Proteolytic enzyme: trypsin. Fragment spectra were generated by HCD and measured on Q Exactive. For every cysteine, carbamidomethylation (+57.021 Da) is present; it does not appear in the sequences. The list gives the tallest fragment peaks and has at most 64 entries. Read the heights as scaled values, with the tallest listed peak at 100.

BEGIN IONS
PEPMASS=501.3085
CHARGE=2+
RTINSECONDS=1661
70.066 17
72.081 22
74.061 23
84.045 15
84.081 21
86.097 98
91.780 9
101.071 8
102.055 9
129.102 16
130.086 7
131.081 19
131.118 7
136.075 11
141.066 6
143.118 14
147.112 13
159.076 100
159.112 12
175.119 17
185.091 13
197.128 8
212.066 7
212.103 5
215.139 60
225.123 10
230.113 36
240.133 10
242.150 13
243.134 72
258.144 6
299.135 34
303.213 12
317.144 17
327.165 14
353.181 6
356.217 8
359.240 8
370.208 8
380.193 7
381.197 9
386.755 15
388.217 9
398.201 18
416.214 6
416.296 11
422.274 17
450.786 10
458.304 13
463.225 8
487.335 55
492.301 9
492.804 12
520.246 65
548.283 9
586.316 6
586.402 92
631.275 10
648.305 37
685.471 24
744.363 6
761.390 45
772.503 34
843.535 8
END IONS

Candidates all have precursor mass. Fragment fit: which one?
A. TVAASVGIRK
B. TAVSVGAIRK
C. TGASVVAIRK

Answer: C
Matched b and y ions stand at 5 for A, 6 for B and 16 for C.

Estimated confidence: high, 99%
What each peak is: 72.081 -> immonium V, 74.061 -> a1, 84.081 -> immonium K-NH3, 86.097 -> immonium L/I, 129.102 -> y1-H2O, 130.086 -> y1-NH3, 131.081 -> a2, 141.066 -> b2-H2O, 147.112 -> y1, 159.076 -> b2, 212.103 -> b3-H2O, 230.113 -> b3, 240.133 -> internal ASV-H2O, 258.144 -> internal ASV, 299.135 -> b4-H2O, 303.213 -> y2, 317.144 -> b4, 386.755 -> y7++, 388.217 -> a5, 398.201 -> b5-H2O, 416.214 -> b5, 416.296 -> y3, 422.274 -> y8++, 450.786 -> y9++, 487.335 -> y4, 492.301 -> precursor-H2O++, 586.316 -> b7, 586.402 -> y5, 685.471 -> y6, 772.503 -> y7, 843.535 -> y8
Another precursor seems to contribute: LELQGSNSR/2 at m/z 502.26, with 175.119 -> y1, 243.134 -> b2, 356.217 -> b3, 463.225 -> y4, 520.246 -> y5, 648.305 -> y6, 761.390 -> y7